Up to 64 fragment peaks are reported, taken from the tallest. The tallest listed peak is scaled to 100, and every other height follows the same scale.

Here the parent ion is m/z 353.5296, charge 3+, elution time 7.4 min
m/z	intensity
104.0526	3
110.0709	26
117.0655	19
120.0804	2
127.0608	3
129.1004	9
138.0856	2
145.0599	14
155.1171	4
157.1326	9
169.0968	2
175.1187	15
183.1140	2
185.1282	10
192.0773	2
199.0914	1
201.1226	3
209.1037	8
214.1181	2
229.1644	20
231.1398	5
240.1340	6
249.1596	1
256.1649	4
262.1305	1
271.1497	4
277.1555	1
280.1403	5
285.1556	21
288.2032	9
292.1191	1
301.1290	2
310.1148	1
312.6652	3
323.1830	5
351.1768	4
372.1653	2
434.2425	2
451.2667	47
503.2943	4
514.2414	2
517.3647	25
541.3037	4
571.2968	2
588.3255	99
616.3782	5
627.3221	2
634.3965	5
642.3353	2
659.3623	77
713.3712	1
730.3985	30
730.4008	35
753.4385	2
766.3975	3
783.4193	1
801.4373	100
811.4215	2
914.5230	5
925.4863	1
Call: GSIAAAHYIR
Confidence: 0.99
Modifications: none | Calculated monoisotopic mass: 1057.5669 Da | Cleavages seen: 8 of 9 | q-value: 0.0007 | Observed mass: 1057.567 Da | Stretches of unproven order: G1-S2
Matched peaks: y7 (801.4373) | y4 (588.3255) | y5 (659.3623) | y3 (451.2667) | y6 (730.3985) | H immonium (110.0709) | a2 (117.0655) | y1 (175.1187) | b2 (145.0599) | internal-IA (185.1282) | y2 (288.2032) | internal-IA-CO (157.1326) | internal-AH (209.1037) | b3-H2O (240.1340) | y8 (914.5230) | internal-AAH (280.1403) | internal-AAAH (351.1768) | internal-IAA (256.1649) | internal-SI (201.1226) | internal-AAA (214.1181) | internal-HY (301.1290) | y3-NH3 (434.2425) | y4-NH3 (571.2968) | internal-AHY (372.1653) | internal-SI-H2O (183.1140) | y5-NH3 (642.3353) | y6-NH3 (713.3712) | internal-YI-CO (249.1596) | internal-YI (277.1555)
Further peaks fit a co-eluting peptide: MGDHLTNLR (3+), giving y4 (503.2943) | y5 (616.3782) | y6 (753.4385) | y8 (925.4863)

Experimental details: Digestion protease: trypsin.